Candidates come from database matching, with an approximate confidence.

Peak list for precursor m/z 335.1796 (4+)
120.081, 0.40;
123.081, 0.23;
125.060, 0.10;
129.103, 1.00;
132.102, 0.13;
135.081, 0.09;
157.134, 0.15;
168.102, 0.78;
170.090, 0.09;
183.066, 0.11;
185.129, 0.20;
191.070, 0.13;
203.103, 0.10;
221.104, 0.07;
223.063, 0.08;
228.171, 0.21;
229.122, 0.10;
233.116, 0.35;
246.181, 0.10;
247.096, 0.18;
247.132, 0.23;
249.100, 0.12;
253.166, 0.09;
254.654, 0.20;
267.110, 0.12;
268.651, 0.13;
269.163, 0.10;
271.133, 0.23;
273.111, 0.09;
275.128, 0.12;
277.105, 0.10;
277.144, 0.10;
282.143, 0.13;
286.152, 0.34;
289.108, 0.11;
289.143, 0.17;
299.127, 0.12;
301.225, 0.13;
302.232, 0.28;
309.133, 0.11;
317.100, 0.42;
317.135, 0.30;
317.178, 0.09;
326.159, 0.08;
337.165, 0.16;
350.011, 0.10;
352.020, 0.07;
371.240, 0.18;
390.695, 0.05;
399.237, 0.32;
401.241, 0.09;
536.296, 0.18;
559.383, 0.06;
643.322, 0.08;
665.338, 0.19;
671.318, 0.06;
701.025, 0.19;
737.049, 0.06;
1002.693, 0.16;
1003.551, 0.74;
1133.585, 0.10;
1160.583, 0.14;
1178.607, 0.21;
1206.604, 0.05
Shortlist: {"RELHEKFEHL": 0.99}
Calculated mass: 1336.6888 Da | Precursor mass error: +0.4 ppm | Protein: Septin-8 (SEPTIN8, Q92599) | Organism: Homo sapiens | Measured neutral mass: 1336.689 Da
Peak annotations: 120.081 = Imm-F | 132.102 = y1 | 268.651 = b4++ | 269.163 = y2 | 286.152 = b2 | 371.240 = a3 | 399.237 = b3 | 536.296 = b4 | 665.338 = b5 | 1178.607 = a9 | 1206.604 = b9

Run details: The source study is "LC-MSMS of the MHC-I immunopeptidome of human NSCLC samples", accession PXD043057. The sample comes from Homo sapiens. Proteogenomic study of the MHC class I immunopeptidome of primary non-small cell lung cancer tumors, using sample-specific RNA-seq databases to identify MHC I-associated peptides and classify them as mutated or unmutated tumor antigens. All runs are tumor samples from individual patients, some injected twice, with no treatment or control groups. The sample: material: lung tumor tissue; clinical group: non-small cell lung carcinoma; extract: MHC class I immunoprecipitation (W6/32), eluted peptides. A protease was not used on the sample before the peptides were measured. Analysis was carried out on orbitrap.